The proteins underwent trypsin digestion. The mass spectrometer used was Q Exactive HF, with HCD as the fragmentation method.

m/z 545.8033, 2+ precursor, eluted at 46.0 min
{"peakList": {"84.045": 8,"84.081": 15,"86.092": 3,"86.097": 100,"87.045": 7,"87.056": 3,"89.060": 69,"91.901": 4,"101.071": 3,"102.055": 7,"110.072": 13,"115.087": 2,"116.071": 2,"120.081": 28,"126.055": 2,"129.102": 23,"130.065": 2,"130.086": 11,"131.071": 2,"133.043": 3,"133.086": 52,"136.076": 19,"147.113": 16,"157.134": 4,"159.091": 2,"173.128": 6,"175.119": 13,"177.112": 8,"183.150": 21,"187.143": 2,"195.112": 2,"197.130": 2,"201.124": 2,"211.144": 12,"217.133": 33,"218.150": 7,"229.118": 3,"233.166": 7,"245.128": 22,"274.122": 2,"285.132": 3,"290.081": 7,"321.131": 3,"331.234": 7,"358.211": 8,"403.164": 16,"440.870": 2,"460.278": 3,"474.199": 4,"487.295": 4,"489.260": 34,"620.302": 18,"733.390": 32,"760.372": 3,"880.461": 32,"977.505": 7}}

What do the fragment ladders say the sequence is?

The precursor ion at m/z 545.8033 carries charge 2+, so its neutral mass is 1089.592 Da.

y ions in order from the C-terminus, measured from water plus a proton (19.018):
y1 147.113: +128.095 = K
y2 218.150: +71.037 = A
y3 331.234: +113.084 = L/I
y4 460.278: +129.044 = E
y5 620.302: +160.024 = C(+57.02)
y6 733.390: +113.088 = L/I
y7 880.461: +147.071 = F
y8 977.505: +97.044 = P
Step from the last y ion to MH+: 113.09 = L/I

b series, reading in from the N-terminus, initial value a proton (1.007):
b2 211.144: +210.137 = a gap consistent with L/I + P
b3 358.211: +147.067 = F
b ion 760.372: +402.161 = a gap, not read here
From: last b ion; to: whole peptide (MH+ - H2O); difference: 312.22 = a gap consistent with R + R

Sequence matched: LPFIC[Carbamidomethyl]ELAK (theoretical mass 1089.589 Da). The ladders do not distinguish L from I.

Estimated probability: 0.99
Assignments: 86.10 immonium L/I | 489.26 y8++ | 217.13 PF-CO internal | 880.46 y7 | 733.39 y6 | 120.08 immonium F | 129.10 y1-H2O | 245.13 PF internal | 183.15 a2 | 620.30 y5 | 403.16 IC[Carbamidomethyl]E internal | 147.11 y1 | 84.08 immonium K-NH3 | 211.14 b2 | 130.09 y1-NH3 | 84.05 immonium E-H2O | 358.21 b3 | 218.15 y2 | 290.08 C[Carbamidomethyl]E internal | 977.51 y8 | 331.23 y3 | 102.06 immonium E | 474.20 C[Carbamidomethyl]ELA internal | 760.37 b6 | 460.28 y4 | 133.04 immonium C(cam) | 274.12 IC[Carbamidomethyl] internal | 201.12 y2-NH3